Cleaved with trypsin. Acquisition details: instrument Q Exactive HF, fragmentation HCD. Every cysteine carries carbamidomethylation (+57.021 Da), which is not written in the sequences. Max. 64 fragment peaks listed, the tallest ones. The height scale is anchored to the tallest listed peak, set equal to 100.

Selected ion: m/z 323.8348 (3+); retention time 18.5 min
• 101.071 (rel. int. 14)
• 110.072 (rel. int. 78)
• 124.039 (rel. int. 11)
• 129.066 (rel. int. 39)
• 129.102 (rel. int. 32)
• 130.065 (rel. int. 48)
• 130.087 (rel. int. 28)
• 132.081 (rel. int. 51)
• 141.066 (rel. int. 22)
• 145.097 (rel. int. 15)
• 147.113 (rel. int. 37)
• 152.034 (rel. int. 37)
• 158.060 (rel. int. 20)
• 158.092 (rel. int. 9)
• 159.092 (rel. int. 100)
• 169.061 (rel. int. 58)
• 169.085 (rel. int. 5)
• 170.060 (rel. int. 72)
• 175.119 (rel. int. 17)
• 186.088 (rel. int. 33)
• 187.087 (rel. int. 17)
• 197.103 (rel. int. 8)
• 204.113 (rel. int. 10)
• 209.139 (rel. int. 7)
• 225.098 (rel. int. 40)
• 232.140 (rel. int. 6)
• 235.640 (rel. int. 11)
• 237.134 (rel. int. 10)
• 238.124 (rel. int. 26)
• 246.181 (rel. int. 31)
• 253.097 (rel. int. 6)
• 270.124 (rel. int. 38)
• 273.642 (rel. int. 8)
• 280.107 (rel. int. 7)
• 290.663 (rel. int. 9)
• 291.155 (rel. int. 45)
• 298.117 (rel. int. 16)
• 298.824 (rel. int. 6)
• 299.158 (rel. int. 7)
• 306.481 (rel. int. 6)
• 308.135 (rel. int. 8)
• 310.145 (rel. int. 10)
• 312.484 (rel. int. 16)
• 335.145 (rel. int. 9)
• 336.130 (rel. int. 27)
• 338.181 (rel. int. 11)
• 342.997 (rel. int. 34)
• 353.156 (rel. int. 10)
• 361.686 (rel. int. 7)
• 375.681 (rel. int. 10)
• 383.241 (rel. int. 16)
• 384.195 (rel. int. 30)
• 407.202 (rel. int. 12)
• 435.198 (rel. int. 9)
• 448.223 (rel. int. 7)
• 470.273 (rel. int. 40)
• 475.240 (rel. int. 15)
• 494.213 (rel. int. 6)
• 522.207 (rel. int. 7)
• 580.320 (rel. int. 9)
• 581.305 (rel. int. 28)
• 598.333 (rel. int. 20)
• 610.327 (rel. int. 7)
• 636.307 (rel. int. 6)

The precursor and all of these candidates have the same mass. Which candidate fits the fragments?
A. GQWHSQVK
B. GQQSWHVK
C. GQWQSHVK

Result: C, GQWQSHVK. For the b and y ions, the match counts are 4 for A, 4 for B and 7 for C.

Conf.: high
Assignments:
ion	m/z
imm Q	101.071
imm H	110.072
y1-H2O	129.102
y1-NH3	130.087
y1	147.113
a2	158.092
imm W	159.092
b2-NH3	169.061
b2	186.088
internal-SH-CO	197.103
internal-HV-CO	209.139
internal-SH	225.098
y4 2+	235.640
internal-HV	237.134
y2	246.181
y5-H2O 2+	290.663
y5-NH3 2+	291.155
internal-QSH-H2O	335.145
internal-QSH	353.156
y3	383.241
y6-NH3 2+	384.195
y7-NH3 2+	448.223
y4	470.273
y5-H2O	580.320
y5-NH3	581.305
y5	598.333